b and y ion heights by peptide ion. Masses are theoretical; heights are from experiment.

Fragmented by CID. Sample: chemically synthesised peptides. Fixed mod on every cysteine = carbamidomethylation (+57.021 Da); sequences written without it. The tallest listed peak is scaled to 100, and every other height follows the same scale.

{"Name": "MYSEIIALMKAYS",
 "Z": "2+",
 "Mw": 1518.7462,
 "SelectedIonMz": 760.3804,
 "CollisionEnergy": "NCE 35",
 "mz": [1251.648, 707.859, 626.327, 599.286, 737.354, 468.245, 1052.516, 921.475, 783.407, 808.391, 694.860, 712.370, 896.491, 624.270, 269.113, 1180.610, 590.809, 1009.575, 1225.650, 613.328, 511.186, 1138.618, 340.150, 295.111, 1414.711, 382.143, 392.207, 1388.713],
 "intensity": [100, 53, 44, 41, 36, 33, 32, 32, 31, 25, 25, 24, 23, 18, 16, 12, 11, 10, 8, 8, 7, 6, 5, 4, 2, 2, 1, 1],
 "label": ["b11+", "b12++", "b11++", "y5+", "b6+", "y4+", "b9+", "b8+", "y7+", "b7+", "y12++", "y6+", "y8+", "b5+", "y2+", "b10+", "b10++", "y9+", "y11+", "y11++", "b4+", "y10+", "y3+", "b2+", "b12+", "b3+", "y7++", "y12+"]}

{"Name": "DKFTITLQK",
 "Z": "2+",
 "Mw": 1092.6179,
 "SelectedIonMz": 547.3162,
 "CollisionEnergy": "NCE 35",
 "mz": [850.503, 703.435, 489.303, 489.803, 391.198, 244.129, 602.387, 605.329, 947.520, 492.245, 819.461, 275.171, 388.255, 474.263, 706.377, 245.155, 425.755, 303.168, 410.234, 301.697],
 "intensity": [100, 64, 54, 54, 22, 18, 16, 11, 8, 7, 3, 3, 3, 3, 3, 1, 1, 1, 1, 1],
 "label": ["y7+", "y6+", "y4+", "y8++", "b3+", "b2+", "y5+", "b5+", "b8+", "b4+", "b7+", "y2+", "y3+", "b8++", "b6+", "y4++", "y7++", "b5++", "b7++", "y5++"]}

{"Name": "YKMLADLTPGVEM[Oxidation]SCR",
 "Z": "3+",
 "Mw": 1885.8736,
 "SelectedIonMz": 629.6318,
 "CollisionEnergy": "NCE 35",
 "mz": [476.205, 936.486, 951.402, 526.729, 595.318, 698.260, 607.327, 468.747, 835.438, 733.357, 569.217, 854.349, 722.354, 583.271, 422.182, 536.290, 659.839, 676.303, 798.365, 797.328, 517.273, 349.633, 399.168, 423.206, 335.150, 292.166, 856.888, 418.223, 640.784, 862.412, 1090.560, 1189.629, 1052.450, 285.112, 1033.539, 212.107, 304.167, 1318.671, 1464.682],
 "intensity": [100, 34, 17, 13, 12, 10, 10, 8, 8, 6, 5, 4, 4, 4, 4, 3, 3, 3, 3, 3, 2, 2, 2, 2, 1, 1, 1, 1, 1, 1, 1, 1, 1, 1, 1, 1, 1, 1, 1],
 "label": ["y8++", "b8+", "y8+", "y9++", "b11++", "y5+", "b5+", "b8++", "b7+", "b13++", "y4+", "y7+", "b6+", "y10++", "y3+", "b4+", "b12++", "y12++", "y14++", "y6+", "b9++", "y5++", "y6++", "b3+", "y2+", "b2+", "b15++", "b7++", "y11++", "y15++", "b10+", "b11+", "y9+", "y4++", "b9+", "b3++", "b5++", "b12+", "y13+"]}

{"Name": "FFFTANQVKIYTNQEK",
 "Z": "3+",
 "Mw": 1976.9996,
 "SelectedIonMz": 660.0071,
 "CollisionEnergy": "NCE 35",
 "mz": [842.439, 768.904, 295.144, 718.381, 682.862, 915.973, 916.454, 561.811, 619.305, 442.213, 782.368, 512.277, 543.260, 598.827, 614.297, 895.452, 955.467, 1083.562, 518.257, 1196.646, 680.358, 391.688, 448.230, 542.285, 856.399, 730.882, 1023.547, 404.214, 787.904, 625.841, 276.155, 728.340, 1359.710, 310.156, 1122.615],
 "intensity": [100, 20, 9, 8, 5, 4, 4, 4, 2, 2, 2, 2, 1, 1, 1, 1, 1, 1, 1, 1, 1, 1, 1, 1, 1, 1, 1, 1, 1, 1, 1, 1, 1, 1, 1],
 "label": ["y14++", "y13++", "b2+", "y12++", "y11++", "y15++", "b15++", "y9++", "y5+", "b3+", "y6+", "y8++", "b4+", "b10++", "b5+", "y7+", "b8+", "b9+", "y4+", "b10+", "b11++", "y6++", "y7++", "b9++", "b7+", "b12++", "y8+", "y3+", "b13++", "y10++", "y2+", "b6+", "b11+", "y5++", "y9+"]}

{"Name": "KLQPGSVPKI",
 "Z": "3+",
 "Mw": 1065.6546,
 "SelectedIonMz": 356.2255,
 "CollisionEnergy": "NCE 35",
 "mz": [357.250, 370.245, 543.350, 262.663, 611.351, 456.318, 306.179, 468.287, 260.197, 234.152, 242.186, 179.128, 524.319, 710.420, 404.240, 467.298, 272.179, 132.102, 413.245, 228.663, 600.372, 185.626, 355.713, 469.787, 697.424],
 "intensity": [100, 86, 62, 46, 33, 29, 24, 19, 13, 12, 11, 11, 11, 7, 7, 6, 5, 4, 4, 4, 3, 3, 1, 1, 1],
 "label": ["y3+", "b3+", "y5+", "b5++", "b6+", "y4+", "b6++", "b9++", "y2+", "b4++", "b2+", "y3++", "b5+", "b7+", "b8++", "b4+", "y5++", "y1+", "y8++", "y4++", "y6+", "b3++", "b7++", "y9++", "y7+"]}

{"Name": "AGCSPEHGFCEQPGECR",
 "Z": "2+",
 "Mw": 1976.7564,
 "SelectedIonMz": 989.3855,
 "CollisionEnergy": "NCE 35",
 "mz": [1239.488, 618.266, 1360.505, 801.825, 1376.547, 739.283, 943.373, 1035.398, 1232.446, 925.356, 746.325, 845.341, 1182.467, 1643.621, 688.777, 1602.642, 335.150, 729.282, 875.368, 796.304, 1103.403, 953.867, 1505.590, 1803.652, 602.224, 1514.579, 1689.674, 464.192, 1457.557, 521.214, 376.129, 902.330, 473.181, 591.737, 289.096, 680.756, 620.248, 552.205, 616.727],
 "intensity": [100, 87, 79, 47, 39, 34, 33, 30, 29, 26, 24, 21, 21, 19, 17, 16, 14, 12, 11, 10, 9, 8, 5, 4, 4, 3, 3, 2, 2, 1, 1, 1, 1, 1, 1, 1, 1, 1, 1],
 "label": ["y10+", "y5+", "b12+", "y13++", "y11+", "b7+", "b9+", "y8+", "b11+", "y15++", "y6+", "y14++", "y9+", "b15+", "y11++", "y13+", "y2+", "b13++", "y7+", "b8+", "b10+", "y16++", "y12+", "b16+", "b6+", "b14+", "y14+", "y3+", "b13+", "y4+", "b4+", "b16++", "b5+", "y9++", "b3+", "b12++", "y10++", "b10++", "b11++"]}

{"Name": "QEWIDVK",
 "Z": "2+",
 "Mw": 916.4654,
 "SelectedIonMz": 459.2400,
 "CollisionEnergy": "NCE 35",
 "mz": [361.208, 246.181, 672.299, 474.292, 660.372, 330.689, 147.113, 258.108, 444.188, 771.367, 557.272, 789.414, 395.211],
 "intensity": [100, 81, 43, 29, 26, 19, 6, 5, 2, 1, 1, 1, 1],
 "label": ["y3+", "y2+", "b5+", "y4+", "y5+", "y5++", "y1+", "b2+", "b3+", "b6+", "b4+", "y6+", "y6++"]}

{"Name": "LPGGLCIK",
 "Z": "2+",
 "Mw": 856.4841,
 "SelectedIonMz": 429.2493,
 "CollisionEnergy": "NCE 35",
 "mz": [372.707, 647.354, 744.407, 211.144, 590.333, 420.228, 711.386, 533.312, 598.302, 147.113, 268.166, 325.187, 324.181, 260.197, 438.271, 295.670, 267.159],
 "intensity": [100, 35, 14, 7, 2, 2, 2, 1, 1, 1, 1, 1, 1, 1, 1, 1, 1],
 "label": ["y7++", "y6+", "y7+", "b2+", "y5+", "y3+", "b7+", "y4+", "b6+", "y1+", "b3+", "b4+", "y6++", "y2+", "b5+", "y5++", "y4++"]}

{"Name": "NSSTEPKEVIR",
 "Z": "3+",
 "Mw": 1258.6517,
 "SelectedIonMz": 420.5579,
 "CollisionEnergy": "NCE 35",
 "mz": [529.796, 371.235, 486.280, 486.735, 573.312, 202.082, 516.314, 387.271, 435.756, 175.119, 322.708, 390.162, 519.205, 288.203, 289.114, 741.462, 644.409, 616.257, 437.201, 194.139, 744.352, 870.504, 873.395],
 "intensity": [100, 46, 27, 27, 23, 11, 5, 4, 4, 2, 2, 2, 2, 2, 1, 1, 1, 1, 1, 1, 1, 1, 1],
 "label": ["y9++", "y6++", "y8++", "b9++", "y10++", "b2+", "y4+", "y3+", "y7++", "y1+", "y5++", "b4+", "b5+", "y2+", "b3+", "y6+", "y5+", "b6+", "b8++", "y3++", "b7+", "y7+", "b8+"]}

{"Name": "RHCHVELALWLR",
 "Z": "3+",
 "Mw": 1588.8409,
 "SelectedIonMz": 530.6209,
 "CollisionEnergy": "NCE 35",
 "mz": [502.248, 410.188, 474.282, 466.730, 591.257, 900.530, 658.404, 771.488, 345.666, 587.366, 296.132, 690.325, 500.303, 558.790, 175.119, 450.769, 454.198, 386.247, 294.167, 294.187, 819.368, 648.848, 288.203, 651.830, 999.599, 717.377, 708.372, 932.452, 1003.489, 237.645, 1116.573],
 "intensity": [100, 59, 33, 31, 31, 28, 26, 25, 23, 21, 21, 17, 13, 9, 8, 7, 7, 6, 5, 5, 5, 5, 5, 5, 4, 4, 4, 2, 1, 1, 1],
 "label": ["b8++", "b6++", "y3+", "b7++", "b4+", "y7+", "y5+", "y6+", "b5++", "y4+", "b4++", "b5+", "y8++", "b9++", "y1+", "y7++", "b3+", "y6++", "b2+", "y4++", "b6+", "y10++", "y2+", "b10++", "y8+", "y11++", "b11++", "b7+", "b8+", "y3++", "b9+"]}

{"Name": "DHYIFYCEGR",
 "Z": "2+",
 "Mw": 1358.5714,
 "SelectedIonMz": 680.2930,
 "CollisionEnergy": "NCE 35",
 "mz": [831.345, 944.429, 1107.493, 416.156, 416.176, 253.093, 622.779, 529.241, 521.214, 684.277, 839.372, 1128.446, 232.140, 361.183, 999.403, 593.237, 1185.467, 564.726, 554.250, 500.205, 676.309, 472.718, 420.190, 1244.552],
 "intensity": [100, 78, 75, 65, 65, 39, 32, 30, 16, 9, 9, 5, 5, 2, 2, 1, 1, 1, 1, 1, 1, 1, 1, 1],
 "label": ["y6+", "y7+", "y8+", "b3+", "y6++", "b2+", "y9++", "b4+", "y4+", "y5+", "b6+", "b8+", "y2+", "y3+", "b7+", "b9++", "b9+", "b8++", "y8++", "b7++", "b5+", "y7++", "b6++", "y9+"]}

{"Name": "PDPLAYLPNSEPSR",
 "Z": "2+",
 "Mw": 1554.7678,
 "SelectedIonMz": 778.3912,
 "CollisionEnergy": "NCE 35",
 "mz": [786.374, 672.351, 1062.521, 770.408, 899.458, 657.324, 1133.559, 494.261, 359.204, 1197.579, 423.224, 1343.695, 488.246, 1246.643, 310.140, 575.278, 689.321, 1068.536, 729.865, 981.504, 867.461, 567.283, 623.825, 1381.663, 1458.722, 1294.631, 262.151],
 "intensity": [100, 85, 66, 47, 45, 31, 27, 20, 14, 11, 8, 8, 3, 3, 3, 3, 3, 2, 2, 2, 2, 2, 1, 1, 1, 1, 1],
 "label": ["y7+", "y12++", "y9+", "b7+", "y8+", "b6+", "y10+", "b5+", "y3+", "b11+", "b4+", "y12+", "y4+", "y11+", "b3+", "y5+", "y6+", "b10+", "y13++", "b9+", "b8+", "y10++", "y11++", "b13+", "y13+", "b12+", "y2+"]}